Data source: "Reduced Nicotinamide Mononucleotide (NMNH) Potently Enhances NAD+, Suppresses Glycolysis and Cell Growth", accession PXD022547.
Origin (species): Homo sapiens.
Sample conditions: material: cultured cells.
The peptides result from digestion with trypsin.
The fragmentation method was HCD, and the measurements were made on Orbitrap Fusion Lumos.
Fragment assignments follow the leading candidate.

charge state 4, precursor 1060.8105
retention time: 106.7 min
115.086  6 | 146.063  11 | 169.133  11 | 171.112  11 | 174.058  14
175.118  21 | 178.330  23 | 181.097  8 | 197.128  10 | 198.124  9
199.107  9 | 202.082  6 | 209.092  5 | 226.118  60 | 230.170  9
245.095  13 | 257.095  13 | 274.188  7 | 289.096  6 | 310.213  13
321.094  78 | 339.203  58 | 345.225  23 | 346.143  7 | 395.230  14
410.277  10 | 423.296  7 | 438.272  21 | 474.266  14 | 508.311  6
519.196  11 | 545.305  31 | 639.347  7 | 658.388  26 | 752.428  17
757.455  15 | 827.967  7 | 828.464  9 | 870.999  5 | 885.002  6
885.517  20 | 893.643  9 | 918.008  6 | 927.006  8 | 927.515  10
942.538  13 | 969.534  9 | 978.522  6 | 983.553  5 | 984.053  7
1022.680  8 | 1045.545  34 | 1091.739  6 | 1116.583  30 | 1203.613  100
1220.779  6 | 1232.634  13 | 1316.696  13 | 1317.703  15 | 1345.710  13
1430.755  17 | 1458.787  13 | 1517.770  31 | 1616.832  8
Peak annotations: 175.12 y1; 274.19 y2; 345.23 y3; 474.27 y4; 545.31 y5; 658.39 y6; 757.46 y7; 885.52 y8; 1045.55 y9; 1116.58 y10; 1203.61 y11; 1316.70 y12; 1517.77 y14; 1616.83 y15; 174.06 b1; 321.09 b2; 519.20 b4; 257.10 b2-64; 146.06 a1; 169.13 PV-28 internal; 171.11 GI internal; 181.10 PT-18 internal; 197.13 PV internal; 198.12 PQ-28 internal; 199.11 PT internal; 202.08 SN internal; 226.12 PQ internal; 245.10 M[Oxidation]P internal; 289.10 C[Carbamidomethyl]Q internal; 310.21 PVI internal; 339.20 IPQ internal; 346.14 M[Oxidation]PT internal; 395.23 PTPV internal; 423.30 PVIL internal; 438.27 PQLV internal; 508.31 PTPVI internal; 639.35 PQLVSN internal; 893.64 PVILLK[TMT6plex] internal; 230.17 whole tag; 1317.70 y12+i
Suggested sequence: [Acetyl]-MM[Oxidation]PTPVILLK[TMT6plex]EGTDSSQGIPQLVSNISAC[Carbamidomethyl]QVIAEAVR
P(correct): 85%
Close rivals: [Acetyl]-M[Oxidation]MPTPVILLK[TMT6plex]EGTDSSQGIPQLVSNISAC[Carbamidomethyl]QVIAEAVR, probability 10%
Localization is not certain.
PTMs: acetylation on the N-terminus, oxidation on M2, a TMT 6/10/11-plex tag on K10 and carbamidomethylation on C29
Chemical formula: C180[13C]4H312N47[15N]O59S3
Error: -0.6 ppm
Bonds covered: 17 of 36
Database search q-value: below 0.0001
Protein: T-complex protein 1 subunit eta (CCT7, Q99832)
Protein's organism: Homo sapiens
Order not fixed by the main ion series: P3-T4, P5-L22, S24-N25